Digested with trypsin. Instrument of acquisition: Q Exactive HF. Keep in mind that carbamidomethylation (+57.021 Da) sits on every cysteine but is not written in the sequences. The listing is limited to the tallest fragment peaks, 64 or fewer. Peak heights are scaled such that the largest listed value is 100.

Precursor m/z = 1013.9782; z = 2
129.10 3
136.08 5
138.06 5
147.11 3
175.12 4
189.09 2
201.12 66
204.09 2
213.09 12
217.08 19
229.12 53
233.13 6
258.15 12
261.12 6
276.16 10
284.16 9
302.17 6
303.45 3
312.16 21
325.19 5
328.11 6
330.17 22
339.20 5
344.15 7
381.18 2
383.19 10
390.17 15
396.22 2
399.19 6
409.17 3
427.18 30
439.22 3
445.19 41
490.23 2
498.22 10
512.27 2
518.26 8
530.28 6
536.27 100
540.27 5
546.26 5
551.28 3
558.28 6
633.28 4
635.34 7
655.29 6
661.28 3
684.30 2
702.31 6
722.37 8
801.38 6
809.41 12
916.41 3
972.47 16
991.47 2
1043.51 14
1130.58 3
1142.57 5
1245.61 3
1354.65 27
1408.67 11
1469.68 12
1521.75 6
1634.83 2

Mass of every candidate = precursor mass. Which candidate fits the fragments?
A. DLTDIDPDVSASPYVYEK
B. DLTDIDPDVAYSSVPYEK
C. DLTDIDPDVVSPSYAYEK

B. b and y ions matched to peaks: 11 for A, 16 for B and 11 for C.

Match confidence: confident
Explained peaks: 536.27 is y4, 201.12 is a2, 229.12 is b2, 445.19 is b4, 427.18 is b4-H2O, 1354.65 is y12, 330.17 is b3, 312.16 is b3-H2O, 217.08 is internal TD, 972.47 is y8, 390.17 is internal PYE, 1043.51 is y9, 258.15 is y2-H2O, 213.09 is internal DP, 809.41 is y7, 1469.68 is y13, 276.16 is y2, 383.19 is internal PDVA, 284.16 is internal SVP, 722.37 is y6, 518.26 is y4-H2O, 635.34 is y5, 344.15 is internal DID, 261.12 is internal PY, 302.17 is a3, 328.11 is internal DPD, 233.13 is internal PY-CO, 655.29 is b6-H2O, 530.28 is a5, 558.28 is b5, 136.08 is immonium Y, 546.26 is internal PDVAY, 1142.57 is y10, 540.27 is b5-H2O, 439.22 is y3, 147.11 is y1, 409.17 is internal AYSS, 129.10 is y1-H2O, 189.09 is internal TD-CO